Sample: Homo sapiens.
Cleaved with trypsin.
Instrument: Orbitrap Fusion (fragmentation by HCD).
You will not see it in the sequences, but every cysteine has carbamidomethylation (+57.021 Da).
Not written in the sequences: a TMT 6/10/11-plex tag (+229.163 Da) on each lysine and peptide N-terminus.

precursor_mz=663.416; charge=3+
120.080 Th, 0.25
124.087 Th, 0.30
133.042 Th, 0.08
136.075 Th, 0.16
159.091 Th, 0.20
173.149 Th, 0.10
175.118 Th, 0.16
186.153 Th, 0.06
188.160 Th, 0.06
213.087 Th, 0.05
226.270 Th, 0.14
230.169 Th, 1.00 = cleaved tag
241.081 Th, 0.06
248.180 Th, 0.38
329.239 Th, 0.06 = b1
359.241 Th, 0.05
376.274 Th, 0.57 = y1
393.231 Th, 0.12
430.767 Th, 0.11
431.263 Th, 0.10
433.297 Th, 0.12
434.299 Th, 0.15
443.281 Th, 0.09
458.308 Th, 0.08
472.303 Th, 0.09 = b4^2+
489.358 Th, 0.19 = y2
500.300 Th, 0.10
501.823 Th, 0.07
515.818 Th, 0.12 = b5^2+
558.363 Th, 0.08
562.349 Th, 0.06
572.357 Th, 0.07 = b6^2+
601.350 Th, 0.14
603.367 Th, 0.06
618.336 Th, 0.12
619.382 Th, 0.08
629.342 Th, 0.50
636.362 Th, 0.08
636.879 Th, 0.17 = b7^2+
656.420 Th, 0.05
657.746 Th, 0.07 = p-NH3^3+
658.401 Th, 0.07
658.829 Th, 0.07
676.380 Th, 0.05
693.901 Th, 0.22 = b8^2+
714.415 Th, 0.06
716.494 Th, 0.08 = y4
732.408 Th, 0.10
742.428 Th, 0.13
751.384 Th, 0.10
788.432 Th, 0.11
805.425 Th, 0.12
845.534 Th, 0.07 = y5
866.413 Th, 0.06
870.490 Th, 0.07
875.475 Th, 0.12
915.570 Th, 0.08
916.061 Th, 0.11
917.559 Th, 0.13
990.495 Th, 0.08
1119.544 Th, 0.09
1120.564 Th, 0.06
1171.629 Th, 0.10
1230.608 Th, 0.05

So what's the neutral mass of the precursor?
1987.226 Da, obtained as 3 × (m/z − 1.00728).

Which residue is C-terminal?
K (lysine).

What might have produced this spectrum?
VKEQSLENLIK
ID confidence: very strong, 99%
Alternative assignments: -